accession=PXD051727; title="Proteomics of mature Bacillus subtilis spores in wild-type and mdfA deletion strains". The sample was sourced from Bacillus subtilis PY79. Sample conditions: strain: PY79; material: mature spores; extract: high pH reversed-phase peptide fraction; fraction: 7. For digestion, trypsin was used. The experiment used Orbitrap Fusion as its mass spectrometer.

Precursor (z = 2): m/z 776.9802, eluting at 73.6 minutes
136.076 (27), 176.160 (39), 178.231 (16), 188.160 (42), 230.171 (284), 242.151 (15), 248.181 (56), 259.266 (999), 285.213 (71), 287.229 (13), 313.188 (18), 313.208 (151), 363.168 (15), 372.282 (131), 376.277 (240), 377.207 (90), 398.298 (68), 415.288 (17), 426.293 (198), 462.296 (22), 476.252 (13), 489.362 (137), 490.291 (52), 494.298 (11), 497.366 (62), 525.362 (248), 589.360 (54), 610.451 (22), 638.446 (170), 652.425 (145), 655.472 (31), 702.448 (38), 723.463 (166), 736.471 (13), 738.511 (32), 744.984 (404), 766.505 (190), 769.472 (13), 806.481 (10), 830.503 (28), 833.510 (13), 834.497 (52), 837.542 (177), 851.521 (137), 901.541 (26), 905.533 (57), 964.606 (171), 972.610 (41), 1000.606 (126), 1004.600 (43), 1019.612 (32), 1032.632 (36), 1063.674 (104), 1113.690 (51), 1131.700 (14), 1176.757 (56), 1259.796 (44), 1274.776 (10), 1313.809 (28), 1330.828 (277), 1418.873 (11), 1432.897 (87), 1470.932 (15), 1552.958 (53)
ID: [+229.1629]-M[+15.9949]IVLQAYIK[+229.1629], 99%
Modified residues: a TMT 6/10/11-plex tag on the N-terminus, oxidation on M1 and a TMT 6/10/11-plex tag on K9
Chemical formula: C67[13C]8H127N13[15N]2O17S
Calculated mass: 1551.9464 Da
Precursor error: -0.4 ppm
Protein: Putative monooxygenase YcnE (ycnE, P94425)
Protein positions: 1-9
Observed mass: 1551.946 Da
Order taken from the database: none
Identified fragments:
mz,ion
136.08,imm. Y
230.17,cleaved tag
313.19,int(LQA)
363.17,int(QAY)
376.28,y(1)+
377.21,b(1)+
426.29,b(2)-CH4SO+
462.30,a(2)+
476.25,int(LQAY)
489.36,y(2)+
490.29,b(2)+
525.36,b(3)-CH4SO+
589.36,b(3)+
638.45,b(4)-CH4SO+
652.43,y(3)+
702.45,b(4)+
723.46,y(4)+
744.98,parent-CH4SO++
766.51,b(5)-CH4SO+
830.50,b(5)+
834.50,y(5)-NH3+
837.54,b(6)-CH4SO+
851.52,y(5)+
901.54,b(6)+
964.61,y(6)+
1000.61,b(7)-CH4SO+
1063.67,y(7)+
1113.69,b(8)-CH4SO+
1176.76,y(8)+
1552.96,parent+